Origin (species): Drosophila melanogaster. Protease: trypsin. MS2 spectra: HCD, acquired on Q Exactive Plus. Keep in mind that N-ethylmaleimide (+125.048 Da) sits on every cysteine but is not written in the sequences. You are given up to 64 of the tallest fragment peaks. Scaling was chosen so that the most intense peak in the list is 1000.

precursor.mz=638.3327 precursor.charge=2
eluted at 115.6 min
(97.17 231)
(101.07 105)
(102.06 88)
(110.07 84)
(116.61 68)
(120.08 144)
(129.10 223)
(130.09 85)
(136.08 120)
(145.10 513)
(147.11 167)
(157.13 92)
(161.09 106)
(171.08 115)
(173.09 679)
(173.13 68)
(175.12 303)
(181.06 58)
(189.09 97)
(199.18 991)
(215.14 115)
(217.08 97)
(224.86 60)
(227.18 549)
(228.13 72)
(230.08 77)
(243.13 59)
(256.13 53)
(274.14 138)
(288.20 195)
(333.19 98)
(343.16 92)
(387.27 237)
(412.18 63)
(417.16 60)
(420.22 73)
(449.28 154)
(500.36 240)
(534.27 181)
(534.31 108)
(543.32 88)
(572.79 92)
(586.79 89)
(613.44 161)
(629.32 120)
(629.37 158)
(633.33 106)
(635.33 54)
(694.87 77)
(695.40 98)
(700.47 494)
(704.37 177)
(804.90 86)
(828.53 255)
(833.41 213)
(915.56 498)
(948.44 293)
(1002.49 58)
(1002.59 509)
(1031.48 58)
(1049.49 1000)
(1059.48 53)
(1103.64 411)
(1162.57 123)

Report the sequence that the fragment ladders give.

Precursor: m/z 638.3327; charge: 2+; neutral mass: 1274.651 Da.

y ladder, starting at 19.018 for water plus a proton, read from the C-terminus:
y1 147.11: +128.09 = K
y2 333.19: +186.08 = W
y3 420.22: +87.03 = S
y4 534.27: +114.05 = N
y5 633.33: +99.06 = V
y6 704.37: +71.04 = A
y7 833.41: +129.04 = E
y8 948.44: +115.03 = D
y9 1049.49: +101.05 = T
y10 1162.57: +113.08 = L/I
From the end of the y ladder to the whole peptide (MH+): 113.09 = L/I

Assigned peptide ILTDEAVNSWK, theoretical mass 1274.651 Da. The mass differences alone cannot distinguish L from I.

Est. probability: 99%
Peak annotations:
- 102.06: immonium E
- 129.10: y1-18
- 130.09: y1-17
- 147.11: y1
- 199.18: a2
- 227.18: b2
- 333.19: y2
- 417.16: int(TDEA)
- 420.22: y3
- 534.27: y4
- 572.79: y10-18^2+
- 629.32: precursor-18^2+
- 633.33: y5
- 704.37: y6
- 833.41: y7
- 948.44: y8
- 1031.48: y9-18
- 1049.49: y9
- 1162.57: y10
Likely co-fragmented peptide: TATSSQSLLVIR/2 at m/z 638.37, with b2 173.09, y1 175.12, b3 274.14, y2 288.20, y3 387.27, y4 500.36, y5 613.44, y6 700.47, y7 828.53, y8 915.56, y9 1002.59, y10 1103.64